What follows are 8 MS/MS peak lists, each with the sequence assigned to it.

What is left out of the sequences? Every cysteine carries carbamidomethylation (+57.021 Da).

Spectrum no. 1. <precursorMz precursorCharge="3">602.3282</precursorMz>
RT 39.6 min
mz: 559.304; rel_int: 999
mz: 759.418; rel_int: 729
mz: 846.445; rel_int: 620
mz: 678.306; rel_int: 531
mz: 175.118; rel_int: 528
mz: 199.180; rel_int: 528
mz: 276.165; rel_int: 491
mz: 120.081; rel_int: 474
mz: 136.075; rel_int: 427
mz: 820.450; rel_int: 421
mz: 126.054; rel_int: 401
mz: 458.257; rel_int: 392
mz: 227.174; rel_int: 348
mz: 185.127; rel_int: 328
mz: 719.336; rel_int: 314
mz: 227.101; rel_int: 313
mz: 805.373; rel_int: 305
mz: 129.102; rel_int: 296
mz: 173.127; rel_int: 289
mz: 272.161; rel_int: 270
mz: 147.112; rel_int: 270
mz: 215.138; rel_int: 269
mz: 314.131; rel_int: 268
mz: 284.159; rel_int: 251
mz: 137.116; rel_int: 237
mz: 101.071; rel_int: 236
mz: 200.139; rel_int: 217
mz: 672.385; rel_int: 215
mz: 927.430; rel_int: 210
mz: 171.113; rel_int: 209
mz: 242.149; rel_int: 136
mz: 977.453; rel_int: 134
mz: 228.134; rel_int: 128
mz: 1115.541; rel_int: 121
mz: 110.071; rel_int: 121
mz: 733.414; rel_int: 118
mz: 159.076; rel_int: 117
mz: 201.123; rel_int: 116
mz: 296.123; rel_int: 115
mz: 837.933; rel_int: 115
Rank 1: LGGLR(+10.01)PESPESLTSVSR(+10.01)
Estimated probability: 99%
Interpreted peaks:
mz,ion
185.127,y1
272.161,y2
458.257,y4
559.304,y5
672.385,y6
759.418,y7
846.445,y16++
171.113,b2
228.134,b3
733.414,b7
820.450,b8
837.933,y16-NH3++
200.139,a3
296.123,internal PES-H2O
314.131,internal PES

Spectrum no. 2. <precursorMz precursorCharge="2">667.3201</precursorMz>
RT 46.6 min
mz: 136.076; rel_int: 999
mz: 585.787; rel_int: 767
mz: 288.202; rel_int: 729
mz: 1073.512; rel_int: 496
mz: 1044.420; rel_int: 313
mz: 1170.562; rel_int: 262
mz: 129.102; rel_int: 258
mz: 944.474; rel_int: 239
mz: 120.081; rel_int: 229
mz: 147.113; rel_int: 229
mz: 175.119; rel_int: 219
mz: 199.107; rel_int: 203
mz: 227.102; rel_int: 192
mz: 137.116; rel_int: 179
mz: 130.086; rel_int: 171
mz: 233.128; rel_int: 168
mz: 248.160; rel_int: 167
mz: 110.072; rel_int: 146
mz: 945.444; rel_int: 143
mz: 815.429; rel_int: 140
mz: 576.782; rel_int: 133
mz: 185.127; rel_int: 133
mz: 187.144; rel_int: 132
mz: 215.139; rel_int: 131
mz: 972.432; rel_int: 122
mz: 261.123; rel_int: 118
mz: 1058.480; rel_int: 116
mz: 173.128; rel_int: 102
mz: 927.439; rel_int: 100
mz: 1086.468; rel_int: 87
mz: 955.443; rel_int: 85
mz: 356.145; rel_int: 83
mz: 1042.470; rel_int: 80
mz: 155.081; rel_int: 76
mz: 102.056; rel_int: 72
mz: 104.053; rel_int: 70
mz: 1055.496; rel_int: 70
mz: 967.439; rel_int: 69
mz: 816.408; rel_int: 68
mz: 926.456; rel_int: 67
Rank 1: YPEETLSLMTK with a sodium ion in place of a proton (+21.982 Da) (unlocalised)
Estimated probability: 90%
Interpreted peaks:
mz,ion
147.113,y1
248.160,y2
944.474,y8
1073.512,y9
1170.562,y10
585.787,y10++
261.123,b2
955.443,b8
1086.468,b9
129.102,y1-H2O
130.086,y1-NH3
926.456,y8-H2O
927.439,y8-NH3
1055.496,y9-H2O
576.782,y10-H2O++
233.128,a2
1058.480,a9
187.144,internal TL-CO
199.107,internal PE-CO
215.139,internal TL
227.102,internal PE
102.056,imm. E
104.053,imm. M
136.076,imm. Y

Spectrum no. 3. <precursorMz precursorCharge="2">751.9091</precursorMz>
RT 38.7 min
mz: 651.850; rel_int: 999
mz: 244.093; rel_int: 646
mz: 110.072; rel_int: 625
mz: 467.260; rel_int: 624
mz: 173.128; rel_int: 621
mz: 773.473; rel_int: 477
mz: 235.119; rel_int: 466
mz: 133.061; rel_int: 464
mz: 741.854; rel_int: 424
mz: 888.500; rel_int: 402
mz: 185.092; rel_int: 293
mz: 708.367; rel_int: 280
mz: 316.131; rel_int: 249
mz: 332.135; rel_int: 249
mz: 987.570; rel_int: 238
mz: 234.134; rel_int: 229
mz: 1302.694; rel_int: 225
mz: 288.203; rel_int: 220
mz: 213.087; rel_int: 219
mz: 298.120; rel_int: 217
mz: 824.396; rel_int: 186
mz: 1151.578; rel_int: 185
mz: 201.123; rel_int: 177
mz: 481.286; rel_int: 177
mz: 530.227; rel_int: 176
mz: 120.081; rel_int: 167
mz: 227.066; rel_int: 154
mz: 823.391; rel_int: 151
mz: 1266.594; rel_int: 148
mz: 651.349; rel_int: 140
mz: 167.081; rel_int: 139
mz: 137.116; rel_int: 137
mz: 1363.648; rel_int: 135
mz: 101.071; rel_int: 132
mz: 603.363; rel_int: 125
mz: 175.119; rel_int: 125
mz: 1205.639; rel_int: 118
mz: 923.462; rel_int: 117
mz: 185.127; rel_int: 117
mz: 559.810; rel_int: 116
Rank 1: SIPSMVDGLK(+8.01)PGQR(+10.01)
Estimated probability: 99%
Interpreted peaks:
mz,ion
185.127,y1
467.260,y4
603.363,y5
773.473,y7
888.500,y8
987.570,y9
559.810,y10++
1205.639,y11
1302.694,y12
651.850,y12++
201.123,b2
173.128,a2
298.120,internal PSM-H2O
316.131,internal PSM
530.227,internal PSMVD
101.071,imm. Q

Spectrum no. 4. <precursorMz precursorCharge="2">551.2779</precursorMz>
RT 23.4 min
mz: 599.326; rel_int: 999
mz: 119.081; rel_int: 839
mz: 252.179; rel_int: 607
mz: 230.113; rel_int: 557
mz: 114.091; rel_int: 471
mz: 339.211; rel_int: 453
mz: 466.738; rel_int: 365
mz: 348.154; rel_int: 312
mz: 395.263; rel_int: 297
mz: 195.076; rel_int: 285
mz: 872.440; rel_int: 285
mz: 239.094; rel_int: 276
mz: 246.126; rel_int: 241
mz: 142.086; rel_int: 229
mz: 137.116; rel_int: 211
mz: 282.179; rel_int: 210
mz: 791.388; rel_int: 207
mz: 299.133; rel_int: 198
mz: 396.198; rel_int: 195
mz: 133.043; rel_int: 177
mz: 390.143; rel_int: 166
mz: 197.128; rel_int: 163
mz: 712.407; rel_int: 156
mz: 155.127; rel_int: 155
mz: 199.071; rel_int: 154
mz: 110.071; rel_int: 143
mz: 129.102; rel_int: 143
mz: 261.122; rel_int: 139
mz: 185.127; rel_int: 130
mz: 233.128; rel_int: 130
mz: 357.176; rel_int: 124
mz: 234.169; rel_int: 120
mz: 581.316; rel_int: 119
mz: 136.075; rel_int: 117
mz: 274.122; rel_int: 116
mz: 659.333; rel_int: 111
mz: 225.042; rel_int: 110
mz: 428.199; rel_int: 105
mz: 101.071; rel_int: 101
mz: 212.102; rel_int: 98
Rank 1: TQCIPYSPK(+8.01)
Estimated probability: 99%
Interpreted peaks:
mz,ion
155.127,y1
252.179,y2
339.211,y3
599.326,y5
712.407,y6
872.440,y7
230.113,b2
390.143,b3
137.116,y1-H2O
234.169,y2-H2O
581.316,y5-H2O
212.102,b2-H2O
348.154,internal PYS
101.071,imm. Q
133.043,imm. C(cam)
136.075,imm. Y

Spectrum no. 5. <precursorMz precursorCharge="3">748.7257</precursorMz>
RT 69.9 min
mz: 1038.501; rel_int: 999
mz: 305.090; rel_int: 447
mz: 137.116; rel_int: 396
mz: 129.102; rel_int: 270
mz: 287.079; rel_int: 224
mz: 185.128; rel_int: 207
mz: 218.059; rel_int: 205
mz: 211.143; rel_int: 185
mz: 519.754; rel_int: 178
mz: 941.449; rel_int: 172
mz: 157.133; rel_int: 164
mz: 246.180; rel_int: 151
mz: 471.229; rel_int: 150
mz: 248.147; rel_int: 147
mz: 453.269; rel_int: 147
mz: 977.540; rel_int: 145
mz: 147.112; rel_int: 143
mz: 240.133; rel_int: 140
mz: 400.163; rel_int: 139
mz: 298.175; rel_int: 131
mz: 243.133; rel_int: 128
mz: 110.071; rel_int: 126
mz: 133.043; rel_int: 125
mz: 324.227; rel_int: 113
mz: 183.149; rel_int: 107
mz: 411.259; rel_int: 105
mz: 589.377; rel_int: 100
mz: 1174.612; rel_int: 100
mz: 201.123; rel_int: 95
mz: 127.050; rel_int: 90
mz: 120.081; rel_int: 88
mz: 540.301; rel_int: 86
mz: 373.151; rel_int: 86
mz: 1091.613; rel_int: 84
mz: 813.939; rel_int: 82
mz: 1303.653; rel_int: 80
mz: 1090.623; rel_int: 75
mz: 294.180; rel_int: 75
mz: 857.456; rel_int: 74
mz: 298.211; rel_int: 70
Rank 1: CGSLLSPLLEK(+8.01)PPPSWSAMR(+10.01)
Estimated probability: 90%
Interpreted peaks:
mz,ion
185.128,y1
941.449,y8
471.229,y8++
1038.501,y9
519.754,y9++
1174.612,y10
1303.653,y11
813.939,y14++
857.456,y15++
218.059,b2
305.090,b3
287.079,b3-H2O
400.163,b4-H2O
133.043,a1
183.149,internal PL-CO
201.123,internal SL
211.143,internal PL
243.133,internal LE
298.175,internal LSP
324.227,internal PLL
411.259,internal LLSP
453.269,internal PLLE
589.377,internal PLLEK(+8.01)

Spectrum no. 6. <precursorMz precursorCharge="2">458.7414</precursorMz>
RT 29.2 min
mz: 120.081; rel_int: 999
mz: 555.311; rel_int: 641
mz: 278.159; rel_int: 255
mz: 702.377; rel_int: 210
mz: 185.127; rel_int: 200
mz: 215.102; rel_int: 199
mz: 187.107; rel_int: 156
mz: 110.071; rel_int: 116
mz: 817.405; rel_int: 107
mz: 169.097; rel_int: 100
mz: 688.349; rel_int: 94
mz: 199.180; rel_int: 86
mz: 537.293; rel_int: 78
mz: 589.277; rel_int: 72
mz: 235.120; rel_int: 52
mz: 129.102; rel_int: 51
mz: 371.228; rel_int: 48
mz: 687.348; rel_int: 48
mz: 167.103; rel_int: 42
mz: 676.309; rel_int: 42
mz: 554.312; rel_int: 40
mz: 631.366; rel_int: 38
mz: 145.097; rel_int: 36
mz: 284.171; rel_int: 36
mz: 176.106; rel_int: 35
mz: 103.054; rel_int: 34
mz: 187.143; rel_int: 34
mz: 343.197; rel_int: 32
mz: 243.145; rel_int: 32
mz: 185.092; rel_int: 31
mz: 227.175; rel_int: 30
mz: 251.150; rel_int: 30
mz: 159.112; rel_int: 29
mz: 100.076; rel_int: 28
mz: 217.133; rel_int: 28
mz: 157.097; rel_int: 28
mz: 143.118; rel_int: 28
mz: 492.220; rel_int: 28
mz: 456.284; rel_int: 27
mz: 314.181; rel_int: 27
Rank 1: VDFPSSVR(+10.01)
Estimated probability: 99%
Interpreted peaks:
mz,ion
185.127,y1
371.228,y3
555.311,y5
278.159,y5++
702.377,y6
817.405,y7
215.102,b2
187.107,a2
157.097,internal PS-CO
185.092,internal PS
120.081,imm. F

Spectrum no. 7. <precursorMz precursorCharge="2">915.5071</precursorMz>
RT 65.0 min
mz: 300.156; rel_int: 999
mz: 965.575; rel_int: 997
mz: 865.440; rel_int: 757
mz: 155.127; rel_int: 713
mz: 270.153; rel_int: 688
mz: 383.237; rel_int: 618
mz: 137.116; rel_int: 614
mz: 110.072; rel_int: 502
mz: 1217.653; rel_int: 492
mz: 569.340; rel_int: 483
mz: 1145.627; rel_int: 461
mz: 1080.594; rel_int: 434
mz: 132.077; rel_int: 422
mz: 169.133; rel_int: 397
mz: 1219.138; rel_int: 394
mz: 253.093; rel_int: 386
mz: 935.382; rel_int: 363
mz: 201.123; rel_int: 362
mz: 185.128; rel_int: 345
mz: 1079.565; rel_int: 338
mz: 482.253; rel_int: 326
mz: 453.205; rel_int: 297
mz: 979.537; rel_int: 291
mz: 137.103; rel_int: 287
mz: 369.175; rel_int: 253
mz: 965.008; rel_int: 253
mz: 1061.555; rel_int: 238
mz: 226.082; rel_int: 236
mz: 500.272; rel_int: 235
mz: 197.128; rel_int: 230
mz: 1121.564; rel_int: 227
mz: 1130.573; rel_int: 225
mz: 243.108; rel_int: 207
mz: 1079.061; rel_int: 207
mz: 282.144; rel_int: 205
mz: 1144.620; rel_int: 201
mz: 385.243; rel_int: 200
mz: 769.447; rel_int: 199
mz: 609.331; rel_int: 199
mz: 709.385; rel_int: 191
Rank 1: LADISLHDPVSISVLDK(+8.01)
Estimated probability: 99%
Interpreted peaks:
mz,ion
155.127,y1
270.153,y2
383.237,y3
569.340,y5
769.447,y7
965.575,y9
1080.594,y10
1217.653,y11
609.331,y11++
709.385,y13++
185.128,b2
300.156,b3
500.272,b5
865.440,b8
1061.555,b10
137.116,y1-H2O
282.144,b3-H2O
482.253,b5-H2O
1130.573,b11-H2O
169.133,internal PV-CO
197.128,internal PV
201.123,internal IS
253.093,internal HD
453.205,internal SLHD
110.072,imm. H

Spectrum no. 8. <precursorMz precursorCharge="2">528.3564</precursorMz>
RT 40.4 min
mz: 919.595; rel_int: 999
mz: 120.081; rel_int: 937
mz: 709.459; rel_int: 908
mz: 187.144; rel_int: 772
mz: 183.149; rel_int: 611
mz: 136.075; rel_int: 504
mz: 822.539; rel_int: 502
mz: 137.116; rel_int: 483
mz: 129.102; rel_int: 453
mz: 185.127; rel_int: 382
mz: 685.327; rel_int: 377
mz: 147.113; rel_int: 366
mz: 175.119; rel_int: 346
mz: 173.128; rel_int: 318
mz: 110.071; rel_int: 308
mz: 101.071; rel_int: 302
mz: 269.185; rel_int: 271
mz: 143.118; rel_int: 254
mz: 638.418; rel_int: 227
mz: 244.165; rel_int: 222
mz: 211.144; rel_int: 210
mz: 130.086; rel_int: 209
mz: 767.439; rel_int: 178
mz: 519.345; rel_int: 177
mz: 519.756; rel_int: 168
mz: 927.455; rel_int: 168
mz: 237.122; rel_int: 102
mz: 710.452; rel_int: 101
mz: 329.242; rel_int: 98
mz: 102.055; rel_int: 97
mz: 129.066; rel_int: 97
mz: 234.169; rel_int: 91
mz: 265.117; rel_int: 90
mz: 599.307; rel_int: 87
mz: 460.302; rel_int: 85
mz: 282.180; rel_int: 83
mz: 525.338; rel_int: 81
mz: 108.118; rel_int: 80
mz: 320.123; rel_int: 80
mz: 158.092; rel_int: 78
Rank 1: K(+8.01)PIALNIIR(+10.01)
Estimated probability: 99%
Interpreted peaks:
mz,ion
185.127,y1
525.338,y4
638.418,y5
709.459,y6
822.539,y7
919.595,y8
460.302,y8++
234.169,b2
329.242,b3-H2O
519.345,precursor-H2O++
282.180,internal PIA

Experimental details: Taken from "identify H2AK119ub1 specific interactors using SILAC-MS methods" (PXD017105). Origin (species): Homo sapiens. Protease for the digest: trypsin. Acquisition details: instrument Q Exactive, fragmentation HCD.